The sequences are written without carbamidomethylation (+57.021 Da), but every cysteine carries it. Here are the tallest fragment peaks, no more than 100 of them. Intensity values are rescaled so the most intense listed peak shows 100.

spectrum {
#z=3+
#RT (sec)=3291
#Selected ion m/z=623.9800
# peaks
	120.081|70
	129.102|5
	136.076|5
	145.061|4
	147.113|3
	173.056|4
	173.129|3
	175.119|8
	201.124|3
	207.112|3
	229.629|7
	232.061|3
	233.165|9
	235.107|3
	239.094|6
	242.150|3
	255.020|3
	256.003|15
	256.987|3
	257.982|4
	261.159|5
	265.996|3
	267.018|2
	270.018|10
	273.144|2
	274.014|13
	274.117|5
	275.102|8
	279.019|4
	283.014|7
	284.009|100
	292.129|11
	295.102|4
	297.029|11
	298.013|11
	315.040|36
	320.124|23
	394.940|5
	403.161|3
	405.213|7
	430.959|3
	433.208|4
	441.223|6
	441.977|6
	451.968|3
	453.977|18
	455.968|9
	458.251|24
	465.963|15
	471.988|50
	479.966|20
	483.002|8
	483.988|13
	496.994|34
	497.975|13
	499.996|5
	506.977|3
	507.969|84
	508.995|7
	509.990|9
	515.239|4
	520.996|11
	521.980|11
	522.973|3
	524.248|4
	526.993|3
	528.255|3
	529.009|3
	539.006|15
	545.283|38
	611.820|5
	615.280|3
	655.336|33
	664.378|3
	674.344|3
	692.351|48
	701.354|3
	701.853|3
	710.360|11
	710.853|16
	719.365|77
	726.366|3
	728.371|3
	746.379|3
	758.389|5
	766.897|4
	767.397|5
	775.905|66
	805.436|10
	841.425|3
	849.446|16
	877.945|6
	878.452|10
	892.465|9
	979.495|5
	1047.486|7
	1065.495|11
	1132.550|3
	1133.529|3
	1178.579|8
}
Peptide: N(+0.98)GFLQSRSSSLFSPWR
Confidence in the match: 0.99
PTMs: deamidation on N1
Monoisotopic mass: 1868.9169 Da
Mass error: +0.7 ppm
Intensity explained: 48%
Species: Homo sapiens
Neutral mass: 1868.918 Da
Order not fixed by the main ion series: R7-S8, P14-W15
Assigned peaks: 719.365 y12^2+, 120.081 immonium F, 775.905 y13^2+, 692.351 y5, 545.283 y4, 655.336 y11^2+, 458.251 y3, 320.124 b3, 710.853 y12-17^2+, 849.446 y14^2+, 1065.495 b10, 292.129 a3, 710.360 y12-18^2+, 878.452 y15^2+ isotope, 805.436 y6, 892.465 y7, 233.165 int FL-28, 1178.579 b11, 175.119 y1, 405.213 a4, 1047.486 b10-18, 229.629 y3^2+, 877.945 y15^2+, 441.223 y3-17, 767.397 y13-17^2+, 611.820 y10^2+, 979.495 y8, 261.159 int FL, 145.061 a2, 766.897 y13-18^2+, 524.248 b10-18^2+, 433.208 b4, 173.056 b2, 528.255 y4-17, 235.107 int FS, 207.112 int FS-28, 242.150 int LQ, 173.129 int SL-28, 674.344 y5-18, 201.124 int SL, 273.144 y4^2+

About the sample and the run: The sample was taken from Homo sapiens. The protease here was trypsin. Acquired with HCD fragmentation.